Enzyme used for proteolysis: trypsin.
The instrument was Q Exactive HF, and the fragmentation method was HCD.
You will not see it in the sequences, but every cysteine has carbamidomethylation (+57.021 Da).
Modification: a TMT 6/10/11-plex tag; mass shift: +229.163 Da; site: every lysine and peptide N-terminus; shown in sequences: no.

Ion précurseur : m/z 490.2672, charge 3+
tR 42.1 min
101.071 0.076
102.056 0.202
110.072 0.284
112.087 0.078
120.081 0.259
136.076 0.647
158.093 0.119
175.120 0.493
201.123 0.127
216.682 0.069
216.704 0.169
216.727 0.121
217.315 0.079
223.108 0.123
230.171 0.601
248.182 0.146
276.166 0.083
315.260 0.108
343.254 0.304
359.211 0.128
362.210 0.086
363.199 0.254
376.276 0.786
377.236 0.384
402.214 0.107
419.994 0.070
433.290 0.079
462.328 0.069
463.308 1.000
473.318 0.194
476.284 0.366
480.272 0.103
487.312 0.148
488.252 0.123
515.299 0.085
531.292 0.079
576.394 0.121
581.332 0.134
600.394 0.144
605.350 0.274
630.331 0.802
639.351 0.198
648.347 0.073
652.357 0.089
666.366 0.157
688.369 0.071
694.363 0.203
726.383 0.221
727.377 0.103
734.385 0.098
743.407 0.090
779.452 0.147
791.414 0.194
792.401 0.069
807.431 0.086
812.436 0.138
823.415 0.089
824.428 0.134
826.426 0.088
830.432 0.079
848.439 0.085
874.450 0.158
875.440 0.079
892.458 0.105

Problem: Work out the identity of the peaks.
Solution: y1 = 175.120, y3 = 363.199, y4 = 476.284, y5 = 639.351, y6 = 726.383, b2 = 402.214, b3 = 515.299, b4 = 630.331, b5 = 743.407, b6 = 830.432, y1-NH3 = 158.093, b6-H2O = 812.436, a3 = 487.312, imm R-NH3 = 112.087, imm Y = 136.076, cleaved tag = 230.171

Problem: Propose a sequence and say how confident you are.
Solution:
1. GDLDISYITSR | 99%

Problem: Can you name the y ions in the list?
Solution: y1, y3, y4, y5 and y6.

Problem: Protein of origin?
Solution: Cyclin-G-associated kinase (Gak, P97874), residues 404 to 414.